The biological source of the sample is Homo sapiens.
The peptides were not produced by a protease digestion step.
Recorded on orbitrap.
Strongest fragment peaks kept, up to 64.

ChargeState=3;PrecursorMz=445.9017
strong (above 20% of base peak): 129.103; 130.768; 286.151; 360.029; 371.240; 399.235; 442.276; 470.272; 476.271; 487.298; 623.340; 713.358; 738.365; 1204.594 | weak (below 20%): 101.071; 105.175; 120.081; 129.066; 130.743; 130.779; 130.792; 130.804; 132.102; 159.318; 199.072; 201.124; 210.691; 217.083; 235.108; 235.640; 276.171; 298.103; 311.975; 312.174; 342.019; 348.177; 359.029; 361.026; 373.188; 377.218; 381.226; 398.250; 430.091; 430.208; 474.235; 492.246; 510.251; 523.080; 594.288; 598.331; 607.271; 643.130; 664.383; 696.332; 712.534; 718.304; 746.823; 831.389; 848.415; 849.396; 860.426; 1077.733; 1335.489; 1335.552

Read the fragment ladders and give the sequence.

Precursor m/z 445.9017, charge 3+, neutral mass 1334.683 Da.

Here is the y series, read from the C-terminus and starting from water plus a proton (19.018):
y1 132.102: +113.084 = L/I
y3 348.177: +216.075 = a gap, perhaps C + L/I, or D + T, or E + S
y4 476.271: +128.094 = K
y5 623.340: +147.069 = F
y6 738.365: +115.025 = D
Step from the last y ion to MH+: 597.33 = an unread stretch

b series, N-terminal residue first, counted from a proton (1.007):
b2 286.151: +285.144 = a gap, perhaps E + R, or V + W
b3 399.235: +113.084 = L/I
b4 470.272: +71.037 = A
b5 598.331: +128.059 = Q
b6 713.358: +115.027 = D
b7 860.426: +147.068 = F
b? 1204.594: +344.168 = an unread stretch
MH+ minus water minus the last b ion: 113.09 = L/I

From these steps alone: [285.144]LAQDFK[216.075]L. Each L may be isoleucine.

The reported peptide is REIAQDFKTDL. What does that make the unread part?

RE accounts for the 285.144 gap (calc. 285.144).
TD accounts for the 216.075 gap (calc. 216.075).
Whole peptide: calculated 1334.683 Da, measured 1334.683.

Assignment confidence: high
Marked peaks: 132.102 = y1+ +L, 348.177 = y3+ +TD, 476.271 = y4+ +K, 623.340 = y5+ +F, 312.174 = y5++, 738.365 = y6+ +D, 286.151 = b2+ +RE, 399.235 = b3+ +I, 470.272 = b4+ +A, 235.640 = b4++, 598.331 = b5+ +Q, 713.358 = b6+ +D, 860.426 = b7+ +F, 1204.594 = b10+ +KTD, 848.415 = y7-H2O+, 849.396 = y7-NH3+, 381.226 = b3-H2O+, 696.332 = b6-NH3+, 594.288 = b10-NH3++, 371.240 = a3+, 442.276 = a4+, 199.072 = int(TD-H2O), 217.083 = int(TD), 276.171 = int(FK), 377.218 = int(FKT), 492.246 = int(DFKT), 101.071 = immonium Q, 120.081 = immonium F